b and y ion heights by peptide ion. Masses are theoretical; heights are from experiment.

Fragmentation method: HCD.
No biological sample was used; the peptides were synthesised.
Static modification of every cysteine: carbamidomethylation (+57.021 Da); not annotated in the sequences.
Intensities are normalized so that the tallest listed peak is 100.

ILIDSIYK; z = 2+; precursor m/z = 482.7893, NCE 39
  851.487 -> 15 (y7)
  738.403 -> 36 (y6)
  625.319 -> 26 (y5)
  542.318 -> 1 (b5)
  510.292 -> 25 (y4)
  423.260 -> 11 (y3)
  310.176 -> 100 (y2)
  227.175 -> 42 (b2)
  147.113 -> 29 (y1)

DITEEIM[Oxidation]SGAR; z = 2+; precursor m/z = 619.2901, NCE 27
  1009.462 -> 100 (y9)
  908.414 -> 61 (y8)
  848.371 -> 2 (b7)
  779.372 -> 96 (y7)
  701.335 -> 4 (b6)
  650.329 -> 58 (y6)
  588.251 -> 17 (b5)
  561.777 -> 2 (y10²⁺)
  537.245 -> 52 (y5)
  505.235 -> 69 (y9²⁺)
  459.209 -> 7 (b4)
  454.711 -> 4 (y8²⁺)
  390.210 -> 28 (y4)
  330.166 -> 24 (b3)
  325.668 -> 2 (y6²⁺)
  303.178 -> 11 (y3)
  246.156 -> 5 (y2)
  229.118 -> 55 (b2)
  175.119 -> 8 (y1)

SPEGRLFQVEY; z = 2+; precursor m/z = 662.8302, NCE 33
  1143.579 -> 20 (b10)
  1140.568 -> 13 (y9)
  1014.537 -> 42 (b9)
  1011.526 -> 14 (y8)
  954.504 -> 1 (y7)
  915.468 -> 100 (b8)
  787.410 -> 39 (b7)
  640.341 -> 13 (b6)
  619.314 -> 2 (y10²⁺)
  572.293 -> 6 (b10²⁺)
  538.251 -> 1 (y4)
  527.257 -> 16 (b5)
  507.772 -> 17 (b9²⁺)
  458.238 -> 78 (b8²⁺)
  410.192 -> 4 (y3)
  394.208 -> 9 (b7²⁺)
  314.135 -> 8 (b3)
  311.124 -> 8 (y2)
  185.092 -> 22 (b2)
  182.081 -> 64 (y1)

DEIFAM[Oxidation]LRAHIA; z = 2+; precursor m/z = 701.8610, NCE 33
  1200.583 -> 13 (b10)
  1158.645 -> 5 (y10)
  1063.524 -> 13 (b9)
  1045.561 -> 34 (y9)
  992.487 -> 3 (b8)
  898.493 -> 30 (y8)
  827.456 -> 13 (y7)
  680.420 -> 13 (y6)
  657.337 -> 7 (b11²⁺)
  644.348 -> 2 (y11²⁺)
  600.795 -> 29 (b10²⁺)
  579.826 -> 14 (y10²⁺)
  576.266 -> 4 (b5)
  567.336 -> 11 (y5)
  523.284 -> 17 (y9²⁺)
  505.229 -> 6 (b4)
  449.750 -> 4 (y8²⁺)
  411.235 -> 3 (y4)
  358.161 -> 41 (b3)
  340.198 -> 4 (y3)
  245.077 -> 100 (b2)
  203.139 -> 12 (y2)

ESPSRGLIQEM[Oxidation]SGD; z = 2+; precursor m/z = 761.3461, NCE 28
  1305.610 -> 10 (y12)
  1244.594 -> 16 (b11)
  1208.558 -> 3 (y11)
  1121.526 -> 3 (y10)
  1097.559 -> 29 (b10)
  968.516 -> 49 (b9)
  965.424 -> 2 (y9)
  840.457 -> 82 (b8)
  795.319 -> 12 (y7)
  727.373 -> 28 (b7)
  696.825 -> 6 (y13²⁺)
  694.827 -> 6 (b13²⁺)
  682.235 -> 39 (y6)
  666.317 -> 13 (b12²⁺)
  653.309 -> 100 (y12²⁺)
  622.801 -> 17 (b11²⁺)
  614.289 -> 8 (b6)
  604.782 -> 2 (y11²⁺)
  557.268 -> 10 (b5)
  554.176 -> 23 (y5)
  549.283 -> 20 (b10²⁺)
  484.762 -> 4 (b9²⁺)
  425.134 -> 35 (y4)
  278.098 -> 34 (y3)
  217.082 -> 9 (b2)
  191.066 -> 7 (y2)
  134.045 -> 5 (y1)

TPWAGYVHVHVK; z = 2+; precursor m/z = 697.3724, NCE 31
  1195.637 -> 52 (y10)
  1009.558 -> 98 (y9)
  938.521 -> 100 (y8)
  912.436 -> 14 (b8)
  775.377 -> 10 (b7)
  718.436 -> 40 (y6)
  676.309 -> 6 (b6)
  646.849 -> 64 (y11²⁺)
  624.320 -> 5 (b11²⁺)
  619.367 -> 42 (y5)
  598.322 -> 30 (y10²⁺)
  574.785 -> 32 (b10²⁺)
  513.246 -> 4 (b5)
  505.283 -> 6 (y9²⁺)
  482.309 -> 25 (y4)
  469.764 -> 10 (y8²⁺)
  456.722 -> 4 (b8²⁺)
  456.224 -> 47 (b4)
  385.187 -> 50 (b3)
  383.240 -> 51 (y3)
  246.181 -> 22 (y2)
  199.108 -> 40 (b2)
  147.113 -> 27 (y1)

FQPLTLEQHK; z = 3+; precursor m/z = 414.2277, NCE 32
  868.489 -> 42 (y7)
  755.405 -> 100 (y6)
  654.357 -> 30 (y5)
  587.319 -> 14 (b5)
  541.273 -> 30 (y4)
  486.271 -> 4 (b4)
  483.274 -> 16 (y8²⁺)
  434.748 -> 7 (y7²⁺)
  412.230 -> 13 (y3)
  378.206 -> 13 (y6²⁺)
  284.172 -> 46 (y2)
  276.134 -> 46 (b2)
  147.113 -> 19 (y1)

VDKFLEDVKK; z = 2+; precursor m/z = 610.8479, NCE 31
  1121.620 -> 7 (y9)
  1074.583 -> 10 (b9)
  1006.593 -> 12 (y8)
  946.488 -> 10 (b8)
  878.498 -> 60 (y7)
  847.420 -> 100 (b7)
  731.430 -> 46 (y6)
  618.346 -> 19 (y5)
  561.314 -> 49 (y9²⁺)
  503.800 -> 68 (y8²⁺)
  490.266 -> 22 (b4)
  374.276 -> 20 (y3)
  343.198 -> 12 (b3)
  275.208 -> 18 (y2)
  215.103 -> 7 (b2)
  147.113 -> 21 (y1)

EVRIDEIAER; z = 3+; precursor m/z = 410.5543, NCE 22
  742.373 -> 18 (b6)
  732.352 -> 2 (y6)
  617.325 -> 4 (y5)
  613.330 -> 2 (b5)
  550.807 -> 2 (y9²⁺)
  501.272 -> 8 (y8²⁺)
  488.283 -> 18 (y4)
  385.219 -> 2 (b3)
  375.199 -> 100 (y3)
  371.690 -> 1 (b6²⁺)
  304.162 -> 13 (y2)
  244.645 -> 8 (y4²⁺)
  188.103 -> 4 (y3²⁺)
  175.119 -> 6 (y1)

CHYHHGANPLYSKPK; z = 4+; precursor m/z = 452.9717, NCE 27
  622.356 -> 37 (y5)
  594.262 -> 2 (b10²⁺)
  537.720 -> 12 (b9²⁺)
  489.193 -> 100 (b8²⁺)
  459.293 -> 8 (y4)
  432.172 -> 1 (b7²⁺)
  416.750 -> 1 (y7²⁺)
  372.261 -> 2 (y3)
  311.682 -> 2 (y5²⁺)
  298.097 -> 1 (b2)
  244.166 -> 8 (y2)

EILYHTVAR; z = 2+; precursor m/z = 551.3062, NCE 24
  927.493 -> 3 (b8)
  859.478 -> 50 (y7)
  856.456 -> 1 (b7)
  757.388 -> 2 (b6)
  746.394 -> 63 (y6)
  656.340 -> 10 (b5)
  583.331 -> 72 (y5)
  519.281 -> 6 (b4)
  486.785 -> 17 (y8²⁺)
  446.272 -> 32 (y4)
  430.243 -> 100 (y7²⁺)
  373.701 -> 30 (y6²⁺)
  356.218 -> 31 (b3)
  345.224 -> 7 (y3)
  292.169 -> 15 (y5²⁺)
  246.156 -> 7 (y2)
  243.134 -> 51 (b2)
  175.119 -> 8 (y1)

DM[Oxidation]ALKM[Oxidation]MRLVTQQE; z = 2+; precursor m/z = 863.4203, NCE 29
  1279.650 -> 21 (y10)
  1221.615 -> 28 (b10)
  1151.555 -> 28 (y9)
  805.907 -> 28 (y13²⁺)
  789.894 -> 52 (b13²⁺)
  725.864 -> 31 (b12²⁺)
  640.328 -> 21 (y10²⁺)
  611.311 -> 10 (b10²⁺)
  505.225 -> 31 (y4)
  447.191 -> 14 (b4)
  404.178 -> 14 (y3)
  334.107 -> 100 (b3)
  276.119 -> 41 (y2)
  263.070 -> 45 (b2)
  148.060 -> 28 (y1)

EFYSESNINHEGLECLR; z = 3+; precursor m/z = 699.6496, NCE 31
  1240.610 -> 2 (y10)
  1127.526 -> 27 (y9)
  1013.483 -> 24 (y8)
  910.915 -> 61 (y15²⁺)
  876.424 -> 30 (y7)
  829.384 -> 100 (y14²⁺)
  785.868 -> 31 (y13²⁺)
  747.382 -> 40 (y6)
  721.346 -> 58 (y12²⁺)
  690.360 -> 3 (y5)
  677.830 -> 15 (y11²⁺)
  620.809 -> 10 (y10²⁺)
  577.276 -> 11 (y4)
  564.267 -> 15 (y9²⁺)
  507.245 -> 16 (y8²⁺)
  448.234 -> 8 (y3)
  288.203 -> 2 (y2)
  277.118 -> 24 (b2)
  175.119 -> 8 (y1)

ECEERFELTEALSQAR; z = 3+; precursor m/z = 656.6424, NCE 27
  1394.589 -> 5 (b11)
  1323.552 -> 4 (b10)
  1194.510 -> 7 (b9)
  1117.585 -> 1 (y10)
  1093.462 -> 19 (b8)
  988.542 -> 9 (y9)
  980.378 -> 21 (b7)
  919.939 -> 6 (y15²⁺)
  875.458 -> 41 (y8)
  851.335 -> 4 (b6)
  839.923 -> 37 (y14²⁺)
  775.402 -> 26 (y13²⁺)
  774.410 -> 61 (y7)
  710.881 -> 5 (y12²⁺)
  704.267 -> 2 (b5)
  697.798 -> 8 (b11²⁺)
  662.280 -> 11 (b10²⁺)
  645.368 -> 98 (y6)
  597.758 -> 12 (b9²⁺)
  574.331 -> 82 (y5)
  547.235 -> 10 (b8²⁺)
  490.693 -> 12 (b7²⁺)
  461.247 -> 100 (y4)
  438.233 -> 5 (y8²⁺)
  426.171 -> 2 (b6²⁺)
  419.123 -> 1 (b3)
  374.215 -> 17 (y3)
  323.188 -> 2 (y6²⁺)
  290.081 -> 7 (b2)
  287.669 -> 5 (y5²⁺)
  246.156 -> 9 (y2)
  231.127 -> 2 (y4²⁺)
  175.119 -> 10 (y1)